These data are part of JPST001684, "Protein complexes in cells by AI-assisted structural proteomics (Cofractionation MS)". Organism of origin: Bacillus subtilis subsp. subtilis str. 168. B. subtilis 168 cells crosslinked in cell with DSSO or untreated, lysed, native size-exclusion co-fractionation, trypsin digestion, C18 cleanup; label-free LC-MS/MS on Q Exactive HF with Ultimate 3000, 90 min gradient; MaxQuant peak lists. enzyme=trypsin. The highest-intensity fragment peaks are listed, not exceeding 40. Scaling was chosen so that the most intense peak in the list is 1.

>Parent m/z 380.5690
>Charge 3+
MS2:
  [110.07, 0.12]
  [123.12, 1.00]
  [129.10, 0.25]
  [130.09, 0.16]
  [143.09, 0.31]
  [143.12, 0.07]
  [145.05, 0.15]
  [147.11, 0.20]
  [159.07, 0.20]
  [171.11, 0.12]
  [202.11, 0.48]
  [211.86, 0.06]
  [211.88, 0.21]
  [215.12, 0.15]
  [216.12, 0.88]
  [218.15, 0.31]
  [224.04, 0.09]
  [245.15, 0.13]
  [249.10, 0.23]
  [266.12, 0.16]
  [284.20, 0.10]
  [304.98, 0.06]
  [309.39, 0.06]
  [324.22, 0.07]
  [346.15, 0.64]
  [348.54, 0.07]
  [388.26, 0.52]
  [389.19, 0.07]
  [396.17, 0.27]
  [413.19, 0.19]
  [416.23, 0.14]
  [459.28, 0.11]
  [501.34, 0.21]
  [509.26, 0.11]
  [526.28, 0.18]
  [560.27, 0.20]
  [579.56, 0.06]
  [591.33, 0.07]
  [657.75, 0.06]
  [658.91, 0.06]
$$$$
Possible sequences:
* QHFLILGLAK | very high, 99%
Molecular formula: C55H90N14O12 | Monoisotopic mass: 1138.6863 Da | Explained intensity: 35% | Measured neutral mass: 1138.685 Da | Residues whose order the peaks leave open: Q1-H2, G7-L8
Fragment annotation: immonium H 110.07 | y1-H2O 129.10 | y1-NH3 130.09 | y1 147.11 | y2 218.15 | b2-NH3 249.10 | b2 266.12 | internal ILG 284.20 | y4 388.26 | b3-NH3 396.17 | b3 413.19 | y5 501.34 | b4-NH3 509.26 | b4 526.28